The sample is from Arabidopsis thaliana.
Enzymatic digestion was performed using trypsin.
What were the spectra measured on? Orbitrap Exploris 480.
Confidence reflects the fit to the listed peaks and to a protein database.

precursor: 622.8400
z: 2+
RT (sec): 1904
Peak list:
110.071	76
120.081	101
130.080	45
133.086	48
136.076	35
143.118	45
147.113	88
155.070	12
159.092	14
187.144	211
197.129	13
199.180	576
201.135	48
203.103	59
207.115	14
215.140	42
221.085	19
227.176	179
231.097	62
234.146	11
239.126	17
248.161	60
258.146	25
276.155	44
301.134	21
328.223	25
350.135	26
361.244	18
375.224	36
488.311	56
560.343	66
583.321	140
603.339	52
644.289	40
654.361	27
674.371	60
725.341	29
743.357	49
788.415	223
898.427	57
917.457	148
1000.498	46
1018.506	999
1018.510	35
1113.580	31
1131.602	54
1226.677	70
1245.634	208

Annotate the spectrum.
y9: 1018.506
a2: 199.180
y7: 788.415
internal IT-CO: 187.144
b2: 227.176
y8: 917.457
y1: 147.113
internal TE: 231.097
y6: 674.371
internal TE-CO: 203.103
y4: 488.311
y5: 603.339
y9-H2O: 1000.498
y2: 276.155
internal IT: 215.140
y3: 375.224
y10-H2O: 1113.580
b3: 328.223
y2-H2O: 258.146
internal IT-H2O: 197.129

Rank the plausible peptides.
LITENADLVEK
ID confidence: 99%

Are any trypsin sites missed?
Count: 0.

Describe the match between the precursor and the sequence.
Compared with the calculated m/z (622.8403), the error amounts to -0.4 ppm.